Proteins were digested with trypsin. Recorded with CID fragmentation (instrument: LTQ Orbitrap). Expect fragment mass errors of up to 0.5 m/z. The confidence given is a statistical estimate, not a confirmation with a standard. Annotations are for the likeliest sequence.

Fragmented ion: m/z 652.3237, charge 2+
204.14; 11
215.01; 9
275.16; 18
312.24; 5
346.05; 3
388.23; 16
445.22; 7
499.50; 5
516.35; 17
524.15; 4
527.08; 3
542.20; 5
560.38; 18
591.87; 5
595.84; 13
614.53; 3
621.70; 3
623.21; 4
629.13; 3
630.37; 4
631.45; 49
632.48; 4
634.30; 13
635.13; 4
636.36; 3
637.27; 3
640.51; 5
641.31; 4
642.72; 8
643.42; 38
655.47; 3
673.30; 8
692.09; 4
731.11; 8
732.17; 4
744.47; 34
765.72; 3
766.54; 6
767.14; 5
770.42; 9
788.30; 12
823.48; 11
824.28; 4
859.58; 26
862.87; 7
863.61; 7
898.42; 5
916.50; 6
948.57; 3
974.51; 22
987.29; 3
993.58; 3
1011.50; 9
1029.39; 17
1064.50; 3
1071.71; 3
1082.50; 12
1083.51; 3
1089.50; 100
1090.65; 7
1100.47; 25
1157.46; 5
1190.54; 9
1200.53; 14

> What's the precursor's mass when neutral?
That works out to 1302.633 Da: (m/z − 1.00728) × 2.

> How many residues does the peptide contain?
The peptide has 12 residues.

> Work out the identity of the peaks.
mz,ion
204.14,y2
275.16,y3
388.23,y4
516.35,y5
631.45,y6
744.47,y7
859.58,y8
974.51,y9
1089.50,y10
1190.54,y11
595.84,y11++
215.01,b2
445.22,b4
560.38,b5
673.30,b6
788.30,b7
916.50,b8
1029.39,b9
1100.47,b10
1157.46,b11
312.24,b3-H2O
542.20,b5-H2O
770.42,b7-H2O
898.42,b8-H2O
1011.50,b9-H2O
1082.50,b10-H2O
643.42,precursor-H2O++
632.48,y6 isotope
1090.65,y10 isotope

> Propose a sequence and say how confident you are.
1. LTDDDLDQIAGK - 99%

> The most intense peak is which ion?
Peak m/z 1089.50 -> y10: the last 10 residues (DDDLDQIAGK), charge 1+.